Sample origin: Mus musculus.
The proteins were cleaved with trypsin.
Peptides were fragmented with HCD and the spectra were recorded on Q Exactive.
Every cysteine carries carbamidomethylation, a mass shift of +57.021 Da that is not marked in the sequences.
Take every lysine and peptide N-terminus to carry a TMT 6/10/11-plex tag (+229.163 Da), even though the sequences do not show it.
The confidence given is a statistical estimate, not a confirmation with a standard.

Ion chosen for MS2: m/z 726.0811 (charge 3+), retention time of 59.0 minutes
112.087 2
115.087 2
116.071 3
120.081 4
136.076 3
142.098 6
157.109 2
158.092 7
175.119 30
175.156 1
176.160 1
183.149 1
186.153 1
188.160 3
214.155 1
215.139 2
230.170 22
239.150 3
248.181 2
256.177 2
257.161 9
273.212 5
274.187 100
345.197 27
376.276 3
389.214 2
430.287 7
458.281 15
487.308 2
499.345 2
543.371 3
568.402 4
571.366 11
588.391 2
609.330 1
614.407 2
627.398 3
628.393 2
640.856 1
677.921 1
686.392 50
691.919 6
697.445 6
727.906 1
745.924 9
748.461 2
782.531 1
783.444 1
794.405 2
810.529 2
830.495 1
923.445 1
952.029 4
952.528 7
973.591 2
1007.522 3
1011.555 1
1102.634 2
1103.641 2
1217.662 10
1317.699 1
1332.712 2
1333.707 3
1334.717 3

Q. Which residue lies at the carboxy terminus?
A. Residue: arginine (R).

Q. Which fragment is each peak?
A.
175.119	y1
274.187	y2
389.214	y3
794.405	y6
923.445	y7
640.856	y8^2
745.924	y10^2
345.197	b1
458.281	b2
571.366	b3
686.392	b4
783.444	b5
627.398	b7^2
691.919	b8^2
748.461	b9^2
952.029	b12^2
157.109	y1-H2O
158.092	y1-NH3
256.177	y2-H2O
257.161	y2-NH3
430.287	a2
543.371	a3
487.308	internal KE
568.402	internal PIK
697.445	internal PIKE
810.529	internal PIKEL
973.591	internal PIKELY
112.087	Imm-R-NH3
136.076	Imm-Y
230.170	intact tag
952.528	b12^2 13C

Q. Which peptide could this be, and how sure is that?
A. DLLDPIKELYEDVR 99%

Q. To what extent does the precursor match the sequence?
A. The expected m/z is 726.0804, making the error +1.0 ppm.

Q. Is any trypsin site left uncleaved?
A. Cleavage did not occur after K7; the total is 1.